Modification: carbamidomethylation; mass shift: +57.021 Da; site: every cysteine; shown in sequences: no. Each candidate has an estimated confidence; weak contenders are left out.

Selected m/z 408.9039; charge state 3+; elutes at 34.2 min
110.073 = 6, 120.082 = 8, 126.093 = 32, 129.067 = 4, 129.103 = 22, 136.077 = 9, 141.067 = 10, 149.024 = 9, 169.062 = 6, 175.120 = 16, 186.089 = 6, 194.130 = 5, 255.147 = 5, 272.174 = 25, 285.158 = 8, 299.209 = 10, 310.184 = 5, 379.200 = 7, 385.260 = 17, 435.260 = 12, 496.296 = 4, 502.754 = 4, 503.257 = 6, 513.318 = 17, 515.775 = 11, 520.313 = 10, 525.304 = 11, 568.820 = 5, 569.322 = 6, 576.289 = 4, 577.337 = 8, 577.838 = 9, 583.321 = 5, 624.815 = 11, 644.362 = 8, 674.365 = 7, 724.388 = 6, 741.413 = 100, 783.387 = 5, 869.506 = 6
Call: (+42.01)-ANKKPMQLPR (leaning); ANK(+42.01)KPMQLPR (doubtful)
Protein: Cyclin-dependent kinase 19 (CDK19, Q9BWU1)
Residues: 116-125
Measured neutral mass: 1223.690 Da
Peak annotations under the best match: y1 (175.120), y2-NH3 (255.147), y2 (272.174), y3 (385.260), y7(2+) (435.260), y4-NH3 (496.296), y4 (513.318), y5 (644.362), y6-NH3 (724.388), y6 (741.413), y7 (869.506)

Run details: Derived from Homo sapiens. The protein sample was treated with trypsin for digestion. The data were collected using HCD fragmentation.